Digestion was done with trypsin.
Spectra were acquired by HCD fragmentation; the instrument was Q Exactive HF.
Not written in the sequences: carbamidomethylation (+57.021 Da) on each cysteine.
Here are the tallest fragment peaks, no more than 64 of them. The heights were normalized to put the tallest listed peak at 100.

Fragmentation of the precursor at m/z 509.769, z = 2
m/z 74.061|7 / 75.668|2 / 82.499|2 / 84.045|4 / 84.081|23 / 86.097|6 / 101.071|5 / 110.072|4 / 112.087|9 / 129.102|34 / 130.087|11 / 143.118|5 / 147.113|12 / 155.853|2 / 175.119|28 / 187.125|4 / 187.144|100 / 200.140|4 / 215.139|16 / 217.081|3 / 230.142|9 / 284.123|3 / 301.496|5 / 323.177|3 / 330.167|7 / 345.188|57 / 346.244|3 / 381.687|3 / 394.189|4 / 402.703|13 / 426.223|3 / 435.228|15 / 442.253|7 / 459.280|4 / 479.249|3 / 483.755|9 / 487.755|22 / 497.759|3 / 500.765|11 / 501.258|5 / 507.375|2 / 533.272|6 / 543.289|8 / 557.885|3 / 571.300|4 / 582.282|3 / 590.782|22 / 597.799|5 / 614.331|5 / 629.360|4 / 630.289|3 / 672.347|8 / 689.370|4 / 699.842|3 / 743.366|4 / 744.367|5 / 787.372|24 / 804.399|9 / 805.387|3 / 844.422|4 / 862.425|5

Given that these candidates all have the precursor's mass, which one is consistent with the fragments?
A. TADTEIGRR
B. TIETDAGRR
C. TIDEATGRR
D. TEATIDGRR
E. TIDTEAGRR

E, sequence TIDTEAGRR.

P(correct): 0.85
Ions assigned:
74.06  a_1
84.05  E-H2O immonium
86.10  L/I immonium
112.09  R-NH3 immonium
175.12  y_1
187.14  a_2
215.14  b_2
217.08  int(DT)
230.14  y_4²⁺
330.17  b_3
345.19  y_6²⁺
394.19  y_7-NH3²⁺
402.70  y_7²⁺
442.25  y_4-NH3
459.28  y_4
500.77  p-H2O²⁺
501.26  p-NH3²⁺
571.30  y_5-NH3
672.35  y_6-NH3
689.37  y_6
787.37  y_7-NH3
804.40  y_7
844.42  b_8